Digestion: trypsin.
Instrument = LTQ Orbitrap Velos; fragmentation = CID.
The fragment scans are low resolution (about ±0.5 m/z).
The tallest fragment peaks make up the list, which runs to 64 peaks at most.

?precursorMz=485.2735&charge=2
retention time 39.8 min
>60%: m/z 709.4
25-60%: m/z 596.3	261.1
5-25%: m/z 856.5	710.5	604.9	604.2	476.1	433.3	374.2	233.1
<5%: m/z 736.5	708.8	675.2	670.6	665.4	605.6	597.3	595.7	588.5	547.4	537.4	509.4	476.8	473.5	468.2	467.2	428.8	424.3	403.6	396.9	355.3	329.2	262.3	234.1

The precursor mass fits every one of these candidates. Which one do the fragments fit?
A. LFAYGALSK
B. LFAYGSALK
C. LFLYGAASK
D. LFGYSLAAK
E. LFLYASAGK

Best fit: C
b and y ions that find a matching peak: 7 for A, 6 for B, 12 for C, 5 for D and 9 for E.

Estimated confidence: confident, 99%
Marked peaks: 709.4 -> y7, 596.3 -> y6, 261.1 -> b2, 233.1 -> a2, 433.3 -> y5, 374.2 -> b3, 710.5 -> y7 isotope, 856.5 -> y8, 537.4 -> b4, 509.4 -> a4, 355.3 -> y7²⁺, 597.3 -> y6 isotope, 428.8 -> y8²⁺, 665.4 -> b6, 736.5 -> b7